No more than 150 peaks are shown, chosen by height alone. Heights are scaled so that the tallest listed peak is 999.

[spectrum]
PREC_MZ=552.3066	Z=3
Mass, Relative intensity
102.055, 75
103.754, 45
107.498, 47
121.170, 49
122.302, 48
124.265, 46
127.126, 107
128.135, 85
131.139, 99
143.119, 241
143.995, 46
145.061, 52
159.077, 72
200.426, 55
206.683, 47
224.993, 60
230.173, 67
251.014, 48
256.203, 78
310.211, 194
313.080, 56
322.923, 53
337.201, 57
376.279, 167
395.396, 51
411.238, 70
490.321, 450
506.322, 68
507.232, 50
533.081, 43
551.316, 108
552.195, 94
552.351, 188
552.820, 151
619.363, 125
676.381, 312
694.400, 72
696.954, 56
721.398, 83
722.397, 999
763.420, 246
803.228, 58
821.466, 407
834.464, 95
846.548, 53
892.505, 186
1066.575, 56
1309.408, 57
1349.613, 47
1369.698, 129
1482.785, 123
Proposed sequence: (+229.16)-YLSEVASGENK(+229.16) (0.99)
Theoretical neutral mass: 1653.8979 Da | Bonds covered: 8 of 10 | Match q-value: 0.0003 | Source protein: 14-3-3 protein beta/alpha (Ywhab, Q9CQV8) | Protein positions: 130-140 | Species: Mus musculus | Precursor neutral mass: 1653.898 Da | Stretches of unproven order: Y1-L2, S3-E4
Annotated peaks: y1 at 376.279; y2 at 490.321; y3 at 619.363; y4 at 676.381; y5 at 763.420; y6 at 834.464; b2 at 506.322; b4 at 722.397; b5 at 821.466; b6 at 892.505; a4 at 694.400; SG internal at 145.061; AS internal at 159.077; immonium E at 102.055; tag ion at 230.173; reporter at 127.126; reporter at 128.135; reporter at 131.139

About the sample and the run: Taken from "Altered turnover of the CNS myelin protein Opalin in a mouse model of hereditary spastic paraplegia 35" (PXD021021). Origin (species): Mus musculus. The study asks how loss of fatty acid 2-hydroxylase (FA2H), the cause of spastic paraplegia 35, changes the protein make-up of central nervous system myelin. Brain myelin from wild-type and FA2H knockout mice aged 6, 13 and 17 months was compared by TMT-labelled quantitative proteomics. Sample details: material: brain myelin; mixed conditions: wild type and FA2H knockout at 6, 13 and 17 months. Protein digestion was performed with trypsin. Acquisition instrument: LTQ Orbitrap Velos. Fragment peaks have been charge-reduced to 1+ wherever their charge could be determined.